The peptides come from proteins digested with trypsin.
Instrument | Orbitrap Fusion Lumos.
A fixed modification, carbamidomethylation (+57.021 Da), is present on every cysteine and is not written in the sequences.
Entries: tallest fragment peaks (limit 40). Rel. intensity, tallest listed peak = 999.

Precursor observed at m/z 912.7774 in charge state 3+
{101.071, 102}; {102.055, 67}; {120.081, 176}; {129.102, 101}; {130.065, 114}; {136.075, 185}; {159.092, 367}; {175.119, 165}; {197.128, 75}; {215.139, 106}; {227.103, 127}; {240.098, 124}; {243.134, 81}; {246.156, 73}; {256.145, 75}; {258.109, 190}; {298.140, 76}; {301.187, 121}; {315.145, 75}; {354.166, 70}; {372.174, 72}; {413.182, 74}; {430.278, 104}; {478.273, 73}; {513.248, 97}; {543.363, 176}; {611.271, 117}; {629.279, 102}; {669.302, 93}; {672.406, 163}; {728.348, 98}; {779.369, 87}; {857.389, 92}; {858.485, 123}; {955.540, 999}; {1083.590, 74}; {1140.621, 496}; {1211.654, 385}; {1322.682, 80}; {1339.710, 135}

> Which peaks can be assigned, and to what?
175.119 y(1); 246.156 y(2); 430.278 y(4); 543.363 y(5); 672.406 y(6); 858.485 y(7); 955.540 y(8); 478.273 y(8)^2; 1083.590 y(9); 1140.621 y(10); 1211.654 y(11); 1339.710 y(12); 243.134 b(2); 372.174 b(3); 629.279 b(5); 728.348 b(6); 857.389 b(7); 1322.682 y(12)-17; 354.166 b(3)-18; 611.271 b(5)-18; 102.055 a(1); 215.139 a(2); 227.103 internal EP; 240.098 internal EQ-18; 258.109 internal EQ; 298.140 internal PEA; 315.145 internal WQ; 413.182 internal PWE; 669.302 internal PEAGWQ; 101.071 immonium Q; 159.092 immonium W

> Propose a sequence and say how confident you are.
ELEQEVEPEAGWQAGQPWELALAR 99%